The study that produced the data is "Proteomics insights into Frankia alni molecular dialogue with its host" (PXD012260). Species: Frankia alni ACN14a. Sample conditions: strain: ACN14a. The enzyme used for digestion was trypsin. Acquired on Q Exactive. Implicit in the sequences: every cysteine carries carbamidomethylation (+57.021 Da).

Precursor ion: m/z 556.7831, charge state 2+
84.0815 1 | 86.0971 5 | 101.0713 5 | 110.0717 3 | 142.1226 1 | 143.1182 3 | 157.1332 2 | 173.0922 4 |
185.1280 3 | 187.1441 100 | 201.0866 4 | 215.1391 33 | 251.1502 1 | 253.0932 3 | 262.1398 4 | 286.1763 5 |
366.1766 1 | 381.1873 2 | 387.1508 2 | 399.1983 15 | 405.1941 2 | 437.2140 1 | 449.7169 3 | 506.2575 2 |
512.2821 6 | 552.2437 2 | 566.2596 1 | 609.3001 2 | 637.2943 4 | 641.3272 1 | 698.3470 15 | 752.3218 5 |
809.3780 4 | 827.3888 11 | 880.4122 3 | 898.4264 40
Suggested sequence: TLAEGEIHDK
How sure: firm
Lower-ranked matches: none found
Modified residues: none
From protein: 2,3,4,5-tetrahydropyridine-2-carboxylate N-succinyltransferase (dapD, Q0RCS7)
Location: 257-266
Taxon: Frankia alni
Precursor neutral mass: 1111.552 Da
Identified fragments:
ion	m/z
imm(K-NH3)	84.08
imm(L/I)	86.10
imm(H)	110.07
internal LA-CO	157.13
internal AE-CO	173.09
internal LA	185.13
a2	187.14
internal AE	201.09
b2	215.14
internal IH	251.15
internal HD	253.09
y2	262.14
b3	286.18
internal IHD	366.18
y3-H2O	381.19
internal AEGE	387.15
y3	399.20
y7-H2O^2	405.19
internal GEIH	437.21
y8^2	449.72
y9^2	506.26
y4	512.28
y5	641.33
y6	698.35
y7-H2O	809.38
y7	827.39
y8-H2O	880.41
y8	898.43